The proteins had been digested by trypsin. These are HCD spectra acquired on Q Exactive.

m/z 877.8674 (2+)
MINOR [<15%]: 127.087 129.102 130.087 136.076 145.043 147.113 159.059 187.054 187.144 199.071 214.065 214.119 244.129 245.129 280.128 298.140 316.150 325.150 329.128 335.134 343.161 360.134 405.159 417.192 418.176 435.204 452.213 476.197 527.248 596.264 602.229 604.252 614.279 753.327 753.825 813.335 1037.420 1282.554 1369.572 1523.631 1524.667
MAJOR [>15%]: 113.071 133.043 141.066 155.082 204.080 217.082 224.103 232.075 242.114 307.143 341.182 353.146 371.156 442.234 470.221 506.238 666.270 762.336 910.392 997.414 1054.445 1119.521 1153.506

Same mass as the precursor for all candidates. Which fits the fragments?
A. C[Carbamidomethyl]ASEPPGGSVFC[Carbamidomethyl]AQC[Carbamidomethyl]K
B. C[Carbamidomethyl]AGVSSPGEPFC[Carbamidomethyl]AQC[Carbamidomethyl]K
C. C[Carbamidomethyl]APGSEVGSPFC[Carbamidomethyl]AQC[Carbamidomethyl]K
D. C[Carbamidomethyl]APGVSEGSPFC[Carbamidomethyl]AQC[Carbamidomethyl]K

C, i.e. C[Carbamidomethyl]APGSEVGSPFC[Carbamidomethyl]AQC[Carbamidomethyl]K.

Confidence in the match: 99%
Fragment annotation: 127.087 -> int(PG-CO), 129.102 -> y1-H2O, 130.087 -> y1-NH3, 133.043 -> a1, 147.113 -> y1, 155.082 -> int(PG), 199.071 -> int(SE-H2O), 204.080 -> a2, 214.065 -> b2-H2O, 217.082 -> int(SE), 224.103 -> int(PGS-H2O), 232.075 -> b2, 242.114 -> int(PGS), 244.129 -> int(VGS), 245.129 -> int(PF), 298.140 -> int(SEV-H2O), 307.143 -> y2, 316.150 -> int(SEV), 329.128 -> b3, 341.182 -> int(VGSP), 360.134 -> int(C[Carbamidomethyl]AQ), 371.156 -> int(PGSE), 405.159 -> int(PFC[Carbamidomethyl]), 417.192 -> y3-H2O, 418.176 -> y3-NH3, 435.204 -> y3, 470.221 -> int(PGSEV), 476.197 -> int(PFC[Carbamidomethyl]A), 506.238 -> y4, 527.248 -> int(PGSEVG), 602.229 -> b6, 604.252 -> int(PFC[Carbamidomethyl]AQ), 666.270 -> y5, 753.327 -> y14-H2O²⁺, 753.825 -> y14-NH3²⁺, 762.336 -> y14²⁺, 813.335 -> y6, 910.392 -> y7, 997.414 -> y8, 1037.420 -> y9-NH3, 1054.445 -> y9, 1153.506 -> y10, 1282.554 -> y11